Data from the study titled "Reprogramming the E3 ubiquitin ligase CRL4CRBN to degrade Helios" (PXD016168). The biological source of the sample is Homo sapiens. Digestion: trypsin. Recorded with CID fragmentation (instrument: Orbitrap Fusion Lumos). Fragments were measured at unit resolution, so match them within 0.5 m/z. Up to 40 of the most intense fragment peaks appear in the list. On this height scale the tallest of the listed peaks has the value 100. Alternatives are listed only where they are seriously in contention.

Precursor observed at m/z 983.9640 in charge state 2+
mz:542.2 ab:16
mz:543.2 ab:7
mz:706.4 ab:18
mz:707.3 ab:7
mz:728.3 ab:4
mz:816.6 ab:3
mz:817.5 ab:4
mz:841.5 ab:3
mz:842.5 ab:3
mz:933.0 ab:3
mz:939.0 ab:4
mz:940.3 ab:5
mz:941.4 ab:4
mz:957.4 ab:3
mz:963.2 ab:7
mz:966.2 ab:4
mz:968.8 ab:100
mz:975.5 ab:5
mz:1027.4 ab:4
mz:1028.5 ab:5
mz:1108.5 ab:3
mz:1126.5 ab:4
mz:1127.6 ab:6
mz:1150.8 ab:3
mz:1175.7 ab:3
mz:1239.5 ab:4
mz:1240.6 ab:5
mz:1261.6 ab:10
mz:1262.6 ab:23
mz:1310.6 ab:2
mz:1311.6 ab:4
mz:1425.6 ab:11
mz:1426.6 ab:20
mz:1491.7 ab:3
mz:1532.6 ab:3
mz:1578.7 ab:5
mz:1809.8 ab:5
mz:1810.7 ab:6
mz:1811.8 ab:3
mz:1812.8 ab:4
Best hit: [TMT6plex]-C[Carbamidomethyl]SNDSFSVIADYFGR
Confidence: confident
Could also be: none in contention
Monoisotopic mass: 1965.9094 Da; Precursor error: +2.1 ppm; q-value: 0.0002; From protein: Vacuolar protein sorting-associated protein 11 homolog (VPS11, Q9H270); Neutral mass: 1965.913 Da; Order not fixed by the main ion series: C1-D4, S5-F6, S7-V8, Y12-R15
Annotation:
mz:542.2 ab:16 = y4
mz:543.2 ab:7 = y4 isotope
mz:706.4 ab:18 = b4
mz:707.3 ab:7 = b4 isotope
mz:728.3 ab:4 = y6
mz:816.6 ab:3 = ?
mz:817.5 ab:4 = ?
mz:841.5 ab:3 = ?
mz:842.5 ab:3 = ?
mz:933.0 ab:3 = ?
mz:939.0 ab:4 = ?
mz:940.3 ab:5 = b6
mz:941.4 ab:4 = b6 isotope
mz:957.4 ab:3 = ?
mz:963.2 ab:7 = ?
mz:966.2 ab:4 = ?
mz:968.8 ab:100 = ?
mz:975.5 ab:5 = ?
mz:1027.4 ab:4 = ?
mz:1028.5 ab:5 = ?
mz:1108.5 ab:3 = b8-H2O
mz:1126.5 ab:4 = b8
mz:1127.6 ab:6 = ?
mz:1150.8 ab:3 = ?
mz:1175.7 ab:3 = ?
mz:1239.5 ab:4 = b9
mz:1240.6 ab:5 = ?
mz:1261.6 ab:10 = y11
mz:1262.6 ab:23 = ?
mz:1310.6 ab:2 = b10
mz:1311.6 ab:4 = ?
mz:1425.6 ab:11 = b11
mz:1426.6 ab:20 = ?
mz:1491.7 ab:3 = ?
mz:1532.6 ab:3 = ?
mz:1578.7 ab:5 = ?
mz:1809.8 ab:5 = ?
mz:1810.7 ab:6 = ?
mz:1811.8 ab:3 = ?
mz:1812.8 ab:4 = ?